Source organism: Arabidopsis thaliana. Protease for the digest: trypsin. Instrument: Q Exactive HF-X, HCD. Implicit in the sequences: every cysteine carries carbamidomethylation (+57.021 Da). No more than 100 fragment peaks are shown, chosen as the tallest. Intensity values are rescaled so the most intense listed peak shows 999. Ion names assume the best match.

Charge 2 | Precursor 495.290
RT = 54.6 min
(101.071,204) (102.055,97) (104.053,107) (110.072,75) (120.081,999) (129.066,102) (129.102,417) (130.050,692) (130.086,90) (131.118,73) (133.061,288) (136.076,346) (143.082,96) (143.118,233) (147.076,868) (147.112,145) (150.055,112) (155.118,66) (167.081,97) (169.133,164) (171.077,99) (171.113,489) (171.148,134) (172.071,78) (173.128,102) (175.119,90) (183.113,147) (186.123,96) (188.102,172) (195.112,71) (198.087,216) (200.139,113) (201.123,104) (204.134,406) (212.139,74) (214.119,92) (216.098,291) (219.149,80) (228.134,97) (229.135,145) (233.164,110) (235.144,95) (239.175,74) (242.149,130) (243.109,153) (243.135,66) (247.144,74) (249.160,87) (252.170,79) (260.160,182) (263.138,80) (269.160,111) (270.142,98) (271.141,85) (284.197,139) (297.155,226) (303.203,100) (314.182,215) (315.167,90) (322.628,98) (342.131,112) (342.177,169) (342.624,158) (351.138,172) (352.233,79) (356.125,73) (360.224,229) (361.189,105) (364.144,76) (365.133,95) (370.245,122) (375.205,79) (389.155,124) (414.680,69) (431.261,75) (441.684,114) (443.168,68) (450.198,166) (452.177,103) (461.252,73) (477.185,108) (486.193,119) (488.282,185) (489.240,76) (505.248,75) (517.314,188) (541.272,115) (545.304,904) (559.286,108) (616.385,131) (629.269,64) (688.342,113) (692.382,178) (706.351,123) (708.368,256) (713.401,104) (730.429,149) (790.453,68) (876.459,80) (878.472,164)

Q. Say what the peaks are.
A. y1 +Q at 147.076 | y2 +L at 260.160 | b3 +KLQ at 370.245 | b4 +F at 517.314 | b5 +V at 616.385 | b6 +N at 730.429 | y1-H2O at 129.066 | y1-NH3 at 130.050 | y2-H2O at 242.149 | y2-NH3 at 243.135 | b3-H2O at 352.233 | b6-NH3 at 713.401 | int FVN at 361.189 | int QFV at 375.205 | immonium Q at 101.071 | immonium F at 120.081

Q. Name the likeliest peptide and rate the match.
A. KLQFVNLQ (0.99)

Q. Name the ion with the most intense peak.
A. That's immonium F at m/z 120.081, in other words the immonium ion of phenylalanine.

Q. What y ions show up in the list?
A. y1 and y2.